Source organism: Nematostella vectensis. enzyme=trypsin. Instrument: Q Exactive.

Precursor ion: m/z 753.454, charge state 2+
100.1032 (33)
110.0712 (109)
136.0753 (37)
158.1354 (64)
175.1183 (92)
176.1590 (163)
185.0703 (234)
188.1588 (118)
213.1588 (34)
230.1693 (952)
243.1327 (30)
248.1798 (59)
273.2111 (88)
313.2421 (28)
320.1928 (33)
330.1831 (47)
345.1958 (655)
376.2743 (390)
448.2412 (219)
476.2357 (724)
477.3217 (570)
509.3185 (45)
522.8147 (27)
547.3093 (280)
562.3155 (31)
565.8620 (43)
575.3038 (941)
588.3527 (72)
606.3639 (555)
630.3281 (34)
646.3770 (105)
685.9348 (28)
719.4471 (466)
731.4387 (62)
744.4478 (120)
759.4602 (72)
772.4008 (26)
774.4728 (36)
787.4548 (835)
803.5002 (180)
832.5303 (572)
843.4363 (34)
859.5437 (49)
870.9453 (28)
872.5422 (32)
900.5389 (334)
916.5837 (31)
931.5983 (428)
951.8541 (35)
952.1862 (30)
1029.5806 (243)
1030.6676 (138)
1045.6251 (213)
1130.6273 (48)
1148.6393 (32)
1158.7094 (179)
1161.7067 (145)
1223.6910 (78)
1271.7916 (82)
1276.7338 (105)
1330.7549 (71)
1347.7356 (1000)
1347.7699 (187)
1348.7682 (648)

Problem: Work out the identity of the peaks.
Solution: 376.2743 [y1 +K[TMT6plex]], 477.3217 [y2 +T], 606.3639 [y3 +E], 719.4471 [y4 +I], 832.5303 [y5 +L], 931.5983 [y6 +V], 1030.6676 [y7 +V], 1161.7067 [y8 +M], 345.1958 [b1 +[TMT6plex]-D], 476.2357 [b2 +M], 575.3038 [b3 +V], 787.4548 [b5 +VL], 900.5389 [b6 +I], 1029.5806 [b7 +E], 1130.6273 [b8 +T], 588.3527 [y3-H2O], 448.2412 [a2], 547.3093 [a3], 759.4602 [a5], 872.5422 [a6], 744.4478 [precursor-H2O^2], 213.1588 [int. VL], 243.1327 [int. IE], 330.1831 [int. MVV], 230.1693 [intact tag]

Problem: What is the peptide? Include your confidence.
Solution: [TMT6plex]-DMVVLIETK[TMT6plex]
Estimated probability: 99%

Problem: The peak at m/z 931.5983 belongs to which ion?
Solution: Ion y6 is the peak at m/z 931.5983: the last 6 residues (VLIETK), charge 1+.